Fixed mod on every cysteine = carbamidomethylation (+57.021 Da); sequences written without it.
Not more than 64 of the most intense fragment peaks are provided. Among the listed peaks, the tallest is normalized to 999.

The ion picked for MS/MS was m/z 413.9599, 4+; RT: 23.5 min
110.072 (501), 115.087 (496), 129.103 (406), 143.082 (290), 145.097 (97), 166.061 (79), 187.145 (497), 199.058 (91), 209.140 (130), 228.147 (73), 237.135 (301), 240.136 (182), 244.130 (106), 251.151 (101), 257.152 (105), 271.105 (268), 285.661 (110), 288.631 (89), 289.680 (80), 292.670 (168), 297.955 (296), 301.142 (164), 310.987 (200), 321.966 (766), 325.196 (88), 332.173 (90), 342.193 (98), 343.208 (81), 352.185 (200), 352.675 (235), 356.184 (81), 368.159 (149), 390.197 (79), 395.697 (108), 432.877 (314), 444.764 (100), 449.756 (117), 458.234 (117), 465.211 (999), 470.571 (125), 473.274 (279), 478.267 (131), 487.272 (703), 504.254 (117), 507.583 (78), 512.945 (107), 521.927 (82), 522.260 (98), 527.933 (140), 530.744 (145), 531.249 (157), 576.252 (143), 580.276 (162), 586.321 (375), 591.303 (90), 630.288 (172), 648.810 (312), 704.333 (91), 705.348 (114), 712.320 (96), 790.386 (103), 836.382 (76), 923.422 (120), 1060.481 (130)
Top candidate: AATLHVHSDQKPPHD
Confidence in the match: confident, 99%
Error: +2.3 ppm
Intensity explained: 46%
Bonds covered: 10 of 14
Protein match: Protein cordon-bleu (COBL, O75128)
Location: 28-42
Organism: Homo sapiens
Observed mass: 1651.810 Da
Fragment matches:
| m/z | ion |
|---|---|
| 110.072 | Imm-H |
| 115.087 | a_2 |
| 143.082 | b_2 |
| 209.140 | internal-HV-28 |
| 237.135 | internal-HV |
| 244.130 | b_3 |
| 251.151 | internal-LH |
| 271.105 | y_2 |
| 332.173 | internal-PPH |
| 352.185 | y_6-18^2 |
| 352.675 | y_6-17^2 |
| 368.159 | y_3 |
| 432.877 | y_11^3 |
| 465.211 | y_4 |
| 470.571 | y_12^3 |
| 504.254 | y_13^3 |
| 527.933 | y_14^3 |
| 530.744 | y_9^2 |
| 531.249 | y_9^2 iso1 |
| 580.276 | y_10^2 |
| 648.810 | y_11^2 |
| 704.333 | y_6-17 |
| 705.348 | y_12^2 |
| 923.422 | y_8 |
| 1060.481 | y_9 |

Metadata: The specimen is from Homo sapiens. Fragmented by HCD.